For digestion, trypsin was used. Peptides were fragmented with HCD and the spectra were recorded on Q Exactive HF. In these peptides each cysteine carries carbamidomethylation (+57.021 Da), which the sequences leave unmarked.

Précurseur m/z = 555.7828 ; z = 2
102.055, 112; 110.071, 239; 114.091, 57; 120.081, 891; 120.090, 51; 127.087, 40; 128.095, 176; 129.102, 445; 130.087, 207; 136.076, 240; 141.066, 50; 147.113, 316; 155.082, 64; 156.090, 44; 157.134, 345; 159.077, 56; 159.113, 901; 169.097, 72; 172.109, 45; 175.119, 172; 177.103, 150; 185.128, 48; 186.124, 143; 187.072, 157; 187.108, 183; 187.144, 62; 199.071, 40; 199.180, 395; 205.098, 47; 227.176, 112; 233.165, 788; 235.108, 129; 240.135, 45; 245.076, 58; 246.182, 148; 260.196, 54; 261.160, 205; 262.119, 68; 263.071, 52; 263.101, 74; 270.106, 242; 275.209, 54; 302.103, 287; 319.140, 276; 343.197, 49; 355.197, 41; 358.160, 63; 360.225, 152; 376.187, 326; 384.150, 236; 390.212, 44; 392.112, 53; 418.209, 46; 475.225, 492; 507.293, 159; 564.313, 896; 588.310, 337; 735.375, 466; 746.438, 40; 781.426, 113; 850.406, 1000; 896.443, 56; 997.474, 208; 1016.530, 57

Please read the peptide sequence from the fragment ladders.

The precursor has m/z 555.7828 and charge 2+, which gives a neutral mass of 1109.551 Da.

y series, read from the C-terminus, starting from water plus a proton (19.018):
y1 175.119: +156.101 = R
y3 418.209: +243.090 = a gap that may be D + Q, or E + N, or G + W (this step gives no order)
y4 475.225: +57.016 = G
y5 588.310: +113.085 = L/I
y6 735.375: +147.065 = F
y7 850.406: +115.031 = D
y8 997.474: +147.068 = F
Step from the last y ion to MH+: 113.08 = L/I

Series: b; read from: N-terminus; start: a proton (1.007):
b2 261.160: +260.153 = a gap that may be F + L/I (this step gives no order)
b3 376.187: +115.027 = D

That gives LFDFLG<243.090>R; these steps do not settle the rest. Leu and Ile weigh the same, so both are written L.

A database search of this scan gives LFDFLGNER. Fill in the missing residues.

The gap of 243.090 is NE, calculated 243.086.
Whole peptide: calculated 1109.551 Da, measured 1109.551.

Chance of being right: 99%
Matched peaks:
y1: 175.119
y3: 418.209
y4: 475.225
y5: 588.310
y6: 735.375
y7: 850.406
y8: 997.474
b2: 261.160
b3: 376.187
a2: 233.165
immonium E: 102.055
immonium F: 120.081